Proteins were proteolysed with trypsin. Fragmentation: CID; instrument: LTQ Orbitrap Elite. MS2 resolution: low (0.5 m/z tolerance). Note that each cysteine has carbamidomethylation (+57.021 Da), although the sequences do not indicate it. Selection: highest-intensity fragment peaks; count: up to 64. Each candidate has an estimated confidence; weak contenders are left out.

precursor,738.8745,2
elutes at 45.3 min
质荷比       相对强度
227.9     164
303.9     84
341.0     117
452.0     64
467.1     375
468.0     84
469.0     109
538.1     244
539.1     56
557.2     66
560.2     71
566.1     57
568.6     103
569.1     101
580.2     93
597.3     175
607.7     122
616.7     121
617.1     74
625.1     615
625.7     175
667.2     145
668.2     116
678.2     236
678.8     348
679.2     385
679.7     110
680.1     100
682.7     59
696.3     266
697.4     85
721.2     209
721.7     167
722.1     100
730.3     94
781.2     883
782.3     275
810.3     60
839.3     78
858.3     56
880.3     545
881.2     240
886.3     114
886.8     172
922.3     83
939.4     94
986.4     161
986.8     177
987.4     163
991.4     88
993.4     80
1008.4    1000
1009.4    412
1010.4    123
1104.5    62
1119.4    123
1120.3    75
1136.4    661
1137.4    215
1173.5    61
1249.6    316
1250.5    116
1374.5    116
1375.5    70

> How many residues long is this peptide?
Length: 12 residues.

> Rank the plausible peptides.
INIQQVNEAYER (confidence 99%)

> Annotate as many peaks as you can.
{"y2": 303.9, "b3": 341.0, "b4-NH3": 452.0, "y3": 467.1, "y3 13C": 468.0, "b4": 469.0, "y4": 538.1, "y4 13C": 539.1, "y9^2": 568.6, "b5-NH3": 580.2, "b5": 597.3, "y10^2": 625.1, "y5": 667.2, "b6-H2O": 678.2, "y11^2": 682.7, "b6": 696.3, "b6 13C": 697.4, "y6": 781.2, "y6 13C": 782.3, "b7": 810.3, "y7": 880.3, "y7 13C": 881.2, "b8-NH3": 922.3, "b8": 939.4, "y8-NH3": 991.4, "b9-NH3": 993.4, "y8": 1008.4, "y8 13C": 1009.4, "b9": 1010.4, "y9-NH3": 1119.4, "y9-NH3 13C": 1120.3, "y9": 1136.4, "y9 13C": 1137.4, "b10": 1173.5, "y10": 1249.6, "y10 13C": 1250.5}

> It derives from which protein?
Hydroxyacid dehydrogenase (A4U53_29325, A0A179BFI0, Rhizobium leguminosarum), residues 318 to 329 (other genes whose proteins hold it: 13).